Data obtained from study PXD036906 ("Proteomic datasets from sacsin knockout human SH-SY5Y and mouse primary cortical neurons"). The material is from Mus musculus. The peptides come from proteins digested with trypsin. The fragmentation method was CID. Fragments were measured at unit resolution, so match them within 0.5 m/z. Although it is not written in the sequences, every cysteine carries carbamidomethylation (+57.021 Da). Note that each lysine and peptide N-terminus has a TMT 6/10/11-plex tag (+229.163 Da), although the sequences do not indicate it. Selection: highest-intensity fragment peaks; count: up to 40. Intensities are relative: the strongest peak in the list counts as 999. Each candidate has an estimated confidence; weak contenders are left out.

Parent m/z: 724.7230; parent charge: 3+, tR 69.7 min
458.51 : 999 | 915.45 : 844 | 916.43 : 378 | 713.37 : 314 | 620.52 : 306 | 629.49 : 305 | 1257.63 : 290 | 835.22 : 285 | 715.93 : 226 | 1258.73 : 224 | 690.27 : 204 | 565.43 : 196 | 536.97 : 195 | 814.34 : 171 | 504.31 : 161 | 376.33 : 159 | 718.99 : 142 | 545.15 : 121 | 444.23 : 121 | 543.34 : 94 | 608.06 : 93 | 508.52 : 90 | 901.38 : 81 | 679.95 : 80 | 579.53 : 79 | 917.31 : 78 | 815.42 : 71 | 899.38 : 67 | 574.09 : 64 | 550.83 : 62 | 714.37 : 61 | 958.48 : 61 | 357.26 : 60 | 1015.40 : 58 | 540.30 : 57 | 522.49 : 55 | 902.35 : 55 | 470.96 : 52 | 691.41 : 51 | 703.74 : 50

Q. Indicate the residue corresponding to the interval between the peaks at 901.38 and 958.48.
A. Observed difference: 57.10. Matching residue: glycine (G). Residue mass: 57.02.

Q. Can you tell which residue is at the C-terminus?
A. That is lysine (K).

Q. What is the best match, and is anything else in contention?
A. GGGAAGLTSGGGGQPQWQK
ID confidence: high, 99%

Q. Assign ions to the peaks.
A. b(7)^2+ 357.26, y(1) 376.33, a(4) 444.23, y(5)^2+ 458.51, b(10)-18^2+ 470.96, y(2) 504.31, b(11)^2+ 508.52, y(6)^2+ 522.49, b(12)^2+ 536.97, b(5) 543.34, y(7)^2+ 550.83, b(13)^2+ 565.43, y(8)^2+ 579.53, y(9)^2+ 608.06, b(14)-18^2+ 620.52, b(14)^2+ 629.49, y(11)^2+ 679.95, y(3) 690.27, y(3) 13C 691.41, b(7) 713.37, b(7) 13C 714.37, p-18^3+ 718.99, b(8) 814.34, b(17)^2+ 835.22, b(9) 901.38, b(9) 13C 902.35, y(5) 915.45, y(5) 13C 916.43, b(10) 958.48, b(11) 1015.40, b(14) 1257.63, b(14) 13C 1258.73

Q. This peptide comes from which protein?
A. SH2B adapter protein 1 (Sh2b1, Q91ZM2), residues 271 to 289.

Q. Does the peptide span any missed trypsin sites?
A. No missed cleavages.